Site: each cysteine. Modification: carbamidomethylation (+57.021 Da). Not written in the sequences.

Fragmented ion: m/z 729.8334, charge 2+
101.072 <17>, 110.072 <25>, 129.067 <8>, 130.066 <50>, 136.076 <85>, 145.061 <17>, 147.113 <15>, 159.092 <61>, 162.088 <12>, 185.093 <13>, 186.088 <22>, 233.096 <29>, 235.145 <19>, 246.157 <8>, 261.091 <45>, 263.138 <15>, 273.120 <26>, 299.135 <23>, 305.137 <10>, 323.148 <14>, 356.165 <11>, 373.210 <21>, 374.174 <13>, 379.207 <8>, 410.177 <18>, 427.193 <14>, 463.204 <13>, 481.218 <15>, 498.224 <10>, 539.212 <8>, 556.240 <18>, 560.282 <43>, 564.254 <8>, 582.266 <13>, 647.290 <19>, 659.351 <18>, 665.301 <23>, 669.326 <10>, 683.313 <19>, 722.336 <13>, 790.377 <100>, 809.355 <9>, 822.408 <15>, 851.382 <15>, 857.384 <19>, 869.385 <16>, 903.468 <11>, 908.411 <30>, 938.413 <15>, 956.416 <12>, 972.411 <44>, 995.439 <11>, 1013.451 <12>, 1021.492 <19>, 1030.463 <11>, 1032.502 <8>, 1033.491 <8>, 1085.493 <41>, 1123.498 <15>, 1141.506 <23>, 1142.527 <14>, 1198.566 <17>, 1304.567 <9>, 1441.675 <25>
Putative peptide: EMLLDAM[Oxidation]EHPEK
Conf.: high, 99%
Modified residues: oxidation on M7; Formula: C61H99N15O22S2; Intensity explained: 25%; Bond coverage: 6 of 11; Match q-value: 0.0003
Peak annotations: 110.072 [immonium H], 147.113 [y1], 233.096 [a2], 261.091 [b2], 356.165 [b3-H2O], 373.210 [y3], 374.174 [b3], 857.384 [y7], 908.411 [y8-CH4SO], 972.411 [y8], 1021.492 [y9-CH4SO], 1085.493 [y9], 1198.566 [y10]

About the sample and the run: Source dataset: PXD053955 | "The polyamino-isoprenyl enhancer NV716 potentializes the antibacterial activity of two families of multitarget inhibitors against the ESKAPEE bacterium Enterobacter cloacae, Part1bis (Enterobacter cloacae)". The sample was prepared from Enterobacter cloacae. Experimental condition: strain: ATCC 23355; material: cell lysate; extract: streptavidin enrichment of click-labelled proteins. Digest: trypsin. Spectrometer: Q Exactive Plus. Processing: isotope clusters collapsed and converted to charge 1; other peaks left as measured.